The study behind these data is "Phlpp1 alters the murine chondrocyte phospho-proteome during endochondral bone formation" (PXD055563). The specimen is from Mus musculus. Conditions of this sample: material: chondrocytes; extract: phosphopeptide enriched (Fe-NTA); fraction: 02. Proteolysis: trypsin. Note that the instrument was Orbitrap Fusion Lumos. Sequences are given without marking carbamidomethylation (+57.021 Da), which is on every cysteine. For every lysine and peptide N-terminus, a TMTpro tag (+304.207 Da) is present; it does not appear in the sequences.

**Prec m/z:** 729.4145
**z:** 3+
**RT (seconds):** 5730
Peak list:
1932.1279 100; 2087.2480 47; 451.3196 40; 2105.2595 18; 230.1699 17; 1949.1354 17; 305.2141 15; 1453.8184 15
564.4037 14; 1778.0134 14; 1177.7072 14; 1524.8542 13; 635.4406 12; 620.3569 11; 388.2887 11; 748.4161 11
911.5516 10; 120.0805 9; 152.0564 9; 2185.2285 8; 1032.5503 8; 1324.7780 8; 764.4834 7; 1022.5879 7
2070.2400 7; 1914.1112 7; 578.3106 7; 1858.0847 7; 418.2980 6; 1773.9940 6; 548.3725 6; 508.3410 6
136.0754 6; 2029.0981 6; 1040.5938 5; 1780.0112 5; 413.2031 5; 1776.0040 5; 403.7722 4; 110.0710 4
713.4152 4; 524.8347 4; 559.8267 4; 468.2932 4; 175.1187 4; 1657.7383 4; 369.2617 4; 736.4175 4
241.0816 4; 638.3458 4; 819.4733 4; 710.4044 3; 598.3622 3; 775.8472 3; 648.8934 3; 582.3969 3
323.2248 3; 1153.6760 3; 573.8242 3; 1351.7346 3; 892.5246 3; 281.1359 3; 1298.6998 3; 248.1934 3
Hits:
  KS[Phospho]ELEFEALK (prob. 0.99)
Precursor mass error: -0.0 ppm
Intensity explained: 33%
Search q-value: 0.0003
Source protein: WD repeat-containing protein 44 (Wdr44, Q6NVE8)
Protein positions: 263-272
Protein's organism: Mus musculus
Observed mass: 2185.222 Da
Order not shown by the fragments: S2-E3
Fragment annotation:
120.0805	imm(F)
305.2141	cleaved tag
369.2617	b1^2
403.7722	b2-H3PO4^2
451.3196	y1
468.2932	b3-H3PO4^2
524.8347	b4-H3PO4^2
564.4037	y2
573.8242	b4^2
635.4406	y3
638.3458	b5^2
764.4834	y4
819.4733	b9-H3PO4^2
911.5516	y5
1022.5879	y6-H2O
1040.5938	y6
1153.6760	y7
1177.7072	b5-H3PO4
1324.7780	b6-H3PO4
1351.7346	y9-H3PO4
1453.8184	b7-H3PO4
1524.8542	b8-H3PO4